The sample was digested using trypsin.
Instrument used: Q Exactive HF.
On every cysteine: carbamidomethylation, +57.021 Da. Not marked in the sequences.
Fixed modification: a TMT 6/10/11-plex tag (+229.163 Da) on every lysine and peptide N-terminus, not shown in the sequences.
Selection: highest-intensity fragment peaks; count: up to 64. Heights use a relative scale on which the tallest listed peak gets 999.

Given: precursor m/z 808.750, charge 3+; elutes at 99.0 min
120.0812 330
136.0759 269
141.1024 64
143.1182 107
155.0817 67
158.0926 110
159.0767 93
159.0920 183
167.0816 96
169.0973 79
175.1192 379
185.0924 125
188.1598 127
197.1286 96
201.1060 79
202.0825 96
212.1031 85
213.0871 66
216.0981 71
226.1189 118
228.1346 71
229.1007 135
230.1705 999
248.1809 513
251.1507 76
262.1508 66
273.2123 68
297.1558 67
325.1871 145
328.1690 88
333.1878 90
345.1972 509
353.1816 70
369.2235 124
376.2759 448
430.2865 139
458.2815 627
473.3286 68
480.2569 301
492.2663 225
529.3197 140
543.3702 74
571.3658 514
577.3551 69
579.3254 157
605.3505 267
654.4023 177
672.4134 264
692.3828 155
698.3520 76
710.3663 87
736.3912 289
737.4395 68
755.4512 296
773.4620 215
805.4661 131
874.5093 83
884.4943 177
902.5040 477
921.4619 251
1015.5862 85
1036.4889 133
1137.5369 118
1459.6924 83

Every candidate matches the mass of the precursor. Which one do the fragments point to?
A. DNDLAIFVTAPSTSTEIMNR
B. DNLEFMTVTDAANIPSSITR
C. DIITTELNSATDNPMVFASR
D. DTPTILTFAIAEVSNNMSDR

Option C.

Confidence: firm
Fragment annotation:
120.0812  imm F
158.0926  y1-NH3+
159.0767  int SA
175.1192  y1+
201.1060  int PM-CO
202.0825  int NS
212.1031  int NP
228.1346  int LN
229.1007  int PM
230.1705  intact tag
262.1508  y2+
328.1690  int PMV
333.1878  y3+
345.1972  b1+
430.2865  a2+
458.2815  b2+
480.2569  y4+
543.3702  a3+
571.3658  b3+
579.3254  y5+
654.4023  b4-H2O+
672.4134  b4+
710.3663  y6+
755.4512  b5-H2O+
773.4620  b5+
874.5093  a6+
884.4943  b6-H2O+
902.5040  b6+
921.4619  y8+
1015.5862  b7+
1036.4889  y9+
1137.5369  y10+